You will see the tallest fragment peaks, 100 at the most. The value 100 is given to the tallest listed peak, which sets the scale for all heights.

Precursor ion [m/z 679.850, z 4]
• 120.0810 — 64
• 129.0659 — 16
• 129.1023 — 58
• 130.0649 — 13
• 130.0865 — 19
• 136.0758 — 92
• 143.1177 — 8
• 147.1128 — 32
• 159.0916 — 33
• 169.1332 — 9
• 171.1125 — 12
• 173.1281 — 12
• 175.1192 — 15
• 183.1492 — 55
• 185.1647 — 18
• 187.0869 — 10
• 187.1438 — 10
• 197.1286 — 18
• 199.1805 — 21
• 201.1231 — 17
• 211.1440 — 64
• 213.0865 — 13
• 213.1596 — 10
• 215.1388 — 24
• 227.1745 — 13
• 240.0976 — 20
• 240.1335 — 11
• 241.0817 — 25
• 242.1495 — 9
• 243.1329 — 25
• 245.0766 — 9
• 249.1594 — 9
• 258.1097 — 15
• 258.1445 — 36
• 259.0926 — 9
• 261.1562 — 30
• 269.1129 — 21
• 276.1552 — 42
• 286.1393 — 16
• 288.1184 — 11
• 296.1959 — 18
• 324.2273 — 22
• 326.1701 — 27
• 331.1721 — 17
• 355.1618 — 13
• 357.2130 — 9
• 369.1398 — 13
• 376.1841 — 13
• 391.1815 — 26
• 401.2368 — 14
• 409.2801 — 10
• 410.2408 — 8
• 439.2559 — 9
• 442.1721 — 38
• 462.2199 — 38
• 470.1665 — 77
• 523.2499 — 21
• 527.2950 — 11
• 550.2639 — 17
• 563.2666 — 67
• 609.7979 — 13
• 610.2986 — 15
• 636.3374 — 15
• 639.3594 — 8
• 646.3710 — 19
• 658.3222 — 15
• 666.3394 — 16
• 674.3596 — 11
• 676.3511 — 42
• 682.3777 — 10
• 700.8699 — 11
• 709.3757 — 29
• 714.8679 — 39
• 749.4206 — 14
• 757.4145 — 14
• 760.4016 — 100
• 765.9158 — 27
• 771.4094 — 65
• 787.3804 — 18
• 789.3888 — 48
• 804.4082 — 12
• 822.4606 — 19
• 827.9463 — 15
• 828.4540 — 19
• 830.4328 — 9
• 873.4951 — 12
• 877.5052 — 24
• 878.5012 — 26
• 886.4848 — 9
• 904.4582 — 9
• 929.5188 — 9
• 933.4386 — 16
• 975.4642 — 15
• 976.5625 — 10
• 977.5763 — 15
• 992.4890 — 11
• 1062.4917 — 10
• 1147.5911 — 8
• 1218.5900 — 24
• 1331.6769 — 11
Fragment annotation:
120.0810	imm. F
129.1023	y1-H2O
130.0865	y1-NH3
147.1128	y1
159.0916	imm. W
187.0869	y3-H2O++
258.1445	y2-H2O
276.1552	y2
288.1184	internal-TAD
324.2273	internal-PLI
326.1701	internal-DPL
331.1721	b3
391.1815	y3
439.2559	internal-DPLI
462.2199	y4
527.2950	b5
563.2666	y5
609.7979	b10++
610.2986	b10++ 13C
636.3374	y21++++
646.3710	a6
658.3222	b11++
674.3596	b6
676.3511	y6
714.8679	b12++
771.4094	b13++
787.3804	y7-NH3
789.3888	b7
804.4082	y7
827.9463	b14++
828.4540	b14++ 13C
975.4642	b8
1062.4917	y9
1218.5900	b10
Shortlist: {"SSRPVFDWKDPLILEEQLTADEK": "very high"}
Calculated monoisotopic mass: 2715.3756 Da
Share of listed intensity explained: 41%
Backbone bonds with an ion: 18 of 22
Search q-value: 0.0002

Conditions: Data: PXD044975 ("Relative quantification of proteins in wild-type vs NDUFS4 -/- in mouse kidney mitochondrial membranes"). Species of origin: Mus musculus. Kidney mitochondrial membranes (20 µg) digested with trypsin in 0.5% deoxycholate for 48 h; deoxycholate removed by ethyl acetate extraction; nano C18 reverse-phase LC, 84 min gradient; Q Exactive Plus, HCD top-10 DDA, label-free. Recorded for this sample: material: kidney mitochondrial membranes; genotype: wild type; health: healthy; time: age 4-5 weeks. Peptides were produced with trypsin as the protease. The technique used to fragment the peptides was HCD.